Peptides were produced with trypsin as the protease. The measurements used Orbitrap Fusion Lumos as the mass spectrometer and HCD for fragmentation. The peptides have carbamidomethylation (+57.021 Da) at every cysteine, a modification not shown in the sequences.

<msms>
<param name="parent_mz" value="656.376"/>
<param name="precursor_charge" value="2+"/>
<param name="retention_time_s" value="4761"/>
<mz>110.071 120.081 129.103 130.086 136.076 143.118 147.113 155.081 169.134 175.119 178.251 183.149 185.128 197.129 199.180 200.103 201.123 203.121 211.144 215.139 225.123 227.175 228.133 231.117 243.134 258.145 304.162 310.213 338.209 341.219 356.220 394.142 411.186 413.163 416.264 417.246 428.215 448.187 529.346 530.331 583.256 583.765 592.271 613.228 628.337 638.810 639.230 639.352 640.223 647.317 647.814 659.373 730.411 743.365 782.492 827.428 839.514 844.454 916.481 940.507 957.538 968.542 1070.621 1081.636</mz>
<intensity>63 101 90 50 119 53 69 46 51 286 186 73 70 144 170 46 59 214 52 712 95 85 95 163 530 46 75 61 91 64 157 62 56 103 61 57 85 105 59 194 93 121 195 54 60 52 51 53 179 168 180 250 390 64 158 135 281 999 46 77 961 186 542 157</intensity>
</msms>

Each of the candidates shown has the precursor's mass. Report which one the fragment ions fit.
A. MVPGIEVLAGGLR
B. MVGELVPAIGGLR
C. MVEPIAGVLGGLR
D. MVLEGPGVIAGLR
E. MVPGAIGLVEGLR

D

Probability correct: 0.99
Ion assignments: 175.119 -> y1; 416.264 -> y4; 529.346 -> y5; 782.492 -> y8; 839.514 -> y9; 968.542 -> y10; 1081.636 -> y11; 231.117 -> b2; 203.121 -> a2